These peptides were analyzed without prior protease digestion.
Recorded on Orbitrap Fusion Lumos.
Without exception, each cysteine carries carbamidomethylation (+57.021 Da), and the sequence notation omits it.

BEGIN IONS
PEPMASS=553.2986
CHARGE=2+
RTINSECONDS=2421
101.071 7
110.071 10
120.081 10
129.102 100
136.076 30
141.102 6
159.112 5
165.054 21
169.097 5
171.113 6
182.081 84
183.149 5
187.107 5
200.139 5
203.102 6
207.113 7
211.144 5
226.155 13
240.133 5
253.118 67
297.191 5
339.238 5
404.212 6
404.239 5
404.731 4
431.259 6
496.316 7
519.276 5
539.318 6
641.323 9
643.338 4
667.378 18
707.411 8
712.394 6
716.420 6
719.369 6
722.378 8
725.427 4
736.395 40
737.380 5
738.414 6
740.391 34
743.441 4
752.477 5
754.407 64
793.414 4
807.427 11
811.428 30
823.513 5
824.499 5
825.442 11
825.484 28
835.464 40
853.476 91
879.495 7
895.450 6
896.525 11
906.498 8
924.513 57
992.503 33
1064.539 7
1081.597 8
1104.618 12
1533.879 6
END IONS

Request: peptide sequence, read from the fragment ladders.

At charge 2+, a precursor m/z of 553.2986 gives a neutral mass of 1104.583 Da.

The y ions, taken from the C-terminus, build up from water plus a proton (19.018):
y1 182.081: +163.063 = Y
y2 253.118: +71.037 = A
y ion 895.450: +642.332 = a gap (residues unknown)
y ion 992.503: +97.053 = P
Remainder from the last y ion to MH+: 113.09 = L/I

Take a proton (1.007) as the start and read the b series from the N-terminus:
b2 211.144: +210.137 = a gap that fits L/I + P (order open)
b3 339.238: +128.094 = K
b5 539.318: +200.080 = a gap that fits A + E (order open)
b6 667.378: +128.060 = Q
b7 754.407: +87.029 = S
b8 853.476: +99.069 = V
b9 924.513: +71.037 = A
End of the b ladder to MH+ - H2O: 163.07 = Y

Putting the steps together: LPK[200.080 Da]QSVAY. This is not a full sequence. Leu and Ile weigh the same, so both are written L.

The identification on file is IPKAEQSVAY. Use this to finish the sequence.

200.080: AE, 200.080 by calculation
Total: 1104.582 Da calculated, 1104.583 Da from the precursor.

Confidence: 99%
Peak labels:
- b8, 853.476
- y1, 182.081
- y2, 253.118
- b7, 754.407
- b9, 924.513
- b8-H2O, 835.464
- b7-H2O, 736.395
- y9, 992.503
- immonium Y, 136.076
- a8, 825.484
- b6, 667.378
- internal PK, 226.155
- internal PKAEQS, 641.323
- b9-H2O, 906.498
- immonium Q, 101.071
- y8, 895.450
- internal VA, 171.113
- b5, 539.318
- a2, 183.149
- internal PKA, 297.191
- b2, 211.144
- internal SV-CO, 159.112
- internal KA, 200.139
- internal SV, 187.107
- b7-NH3, 737.380
- internal SV-H2O, 169.097
- b3, 339.238